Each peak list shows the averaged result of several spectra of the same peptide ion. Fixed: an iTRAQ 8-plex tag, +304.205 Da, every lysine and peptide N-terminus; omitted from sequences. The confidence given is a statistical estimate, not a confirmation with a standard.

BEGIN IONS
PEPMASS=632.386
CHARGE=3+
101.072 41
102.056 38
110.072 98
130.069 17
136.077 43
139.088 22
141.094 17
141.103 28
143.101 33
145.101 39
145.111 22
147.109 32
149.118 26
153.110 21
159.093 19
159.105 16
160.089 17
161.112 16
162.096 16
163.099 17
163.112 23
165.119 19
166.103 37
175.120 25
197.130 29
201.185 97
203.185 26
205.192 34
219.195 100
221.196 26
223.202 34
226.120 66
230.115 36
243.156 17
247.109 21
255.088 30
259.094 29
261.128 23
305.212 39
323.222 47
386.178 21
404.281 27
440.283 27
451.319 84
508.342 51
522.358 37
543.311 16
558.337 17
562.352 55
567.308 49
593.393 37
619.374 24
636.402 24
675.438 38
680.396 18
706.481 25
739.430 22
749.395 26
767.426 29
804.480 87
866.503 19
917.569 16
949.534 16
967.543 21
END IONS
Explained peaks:
  451.319 y1 +K
  508.342 y2 +G
  636.402 y3 +Q
  562.352 b3 +SGL
  675.438 b4 +L
  804.480 b5 +E
  917.569 b6 +I
  619.374 y3-17
  101.072 Imm-Q
  102.056 Imm-E
  305.212 cleaved tag
Match: SGLLEITQLQGK
Match confidence: very strong, 99%
Other possibilities: nothing close
Modifications: only the fixed ones
Molecular formula: C70[13C]14H147N21[15N]2O25
Matched intensity: 23%
Cleavages seen: 7 of 11
From protein: Protein AsmA (asmA, P28249)
Protein's organism: Escherichia coli

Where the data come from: The analysed material came from Escherichia coli. Frag. method: HCD.